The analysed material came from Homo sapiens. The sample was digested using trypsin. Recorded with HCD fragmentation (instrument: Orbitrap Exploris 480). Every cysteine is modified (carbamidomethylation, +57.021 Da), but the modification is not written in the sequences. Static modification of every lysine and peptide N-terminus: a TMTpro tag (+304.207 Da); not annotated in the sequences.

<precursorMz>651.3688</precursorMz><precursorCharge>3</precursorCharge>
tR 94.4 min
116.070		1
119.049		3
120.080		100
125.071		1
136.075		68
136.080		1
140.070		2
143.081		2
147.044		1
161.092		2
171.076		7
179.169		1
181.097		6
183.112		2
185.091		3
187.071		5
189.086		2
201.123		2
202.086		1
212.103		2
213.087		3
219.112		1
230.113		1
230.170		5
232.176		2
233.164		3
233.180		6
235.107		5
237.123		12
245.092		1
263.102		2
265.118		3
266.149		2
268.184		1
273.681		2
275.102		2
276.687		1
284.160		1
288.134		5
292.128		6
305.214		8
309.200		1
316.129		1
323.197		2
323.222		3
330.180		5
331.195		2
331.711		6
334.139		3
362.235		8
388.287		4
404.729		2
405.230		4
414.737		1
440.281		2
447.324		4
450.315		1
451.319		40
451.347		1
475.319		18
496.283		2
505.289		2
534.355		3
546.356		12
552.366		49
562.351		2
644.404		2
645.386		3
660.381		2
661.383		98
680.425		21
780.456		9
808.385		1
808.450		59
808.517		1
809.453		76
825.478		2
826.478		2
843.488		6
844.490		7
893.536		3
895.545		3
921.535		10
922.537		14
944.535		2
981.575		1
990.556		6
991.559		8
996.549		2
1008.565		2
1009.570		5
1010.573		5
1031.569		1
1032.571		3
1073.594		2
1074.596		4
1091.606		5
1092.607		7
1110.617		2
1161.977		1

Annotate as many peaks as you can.
451.319: y1
552.366: y2
276.687: y2²⁺
680.425: y3
843.488: y4
944.535: y5
1031.569: y6
362.235: b1
475.319: b2
546.356: b3
661.383: b4
808.450: b5
921.535: b6
1008.565: b7
534.355: y2-H2O
331.711: y3-H2O²⁺
825.478: y4-H2O
990.556: b7-H2O
1091.606: b8-H2O
447.324: a2
780.456: a5
893.536: a6
161.092: ST-CO internal
171.076: ST-H2O internal
183.112: LS-H2O internal
187.071: AD internal
189.086: ST internal
201.123: LS internal
212.103: QT-H2O internal
230.113: QT internal
235.107: DF-CO internal
237.123: TY-CO internal
263.102: DF internal
265.118: TY internal
292.128: YQ internal
334.139: ADF internal
120.080: immonium F
136.075: immonium Y
305.214: cleaved tag
844.490: y4 M+1
991.559: b7-H2O M+1

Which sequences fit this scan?
GIADFLSTYQTK
Match confidence: almost certain, 99%

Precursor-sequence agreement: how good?
The calculated m/z equals 651.3710; accordingly, the error equals -3.4 ppm.

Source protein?
Fibrinogen gamma chain (FGG, P02679), residues 50 to 61.

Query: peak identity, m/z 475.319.
The ion observed at m/z 475.319 is b2. It represents the first 2 residues (GI), charge 1+.

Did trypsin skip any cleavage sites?
Zero.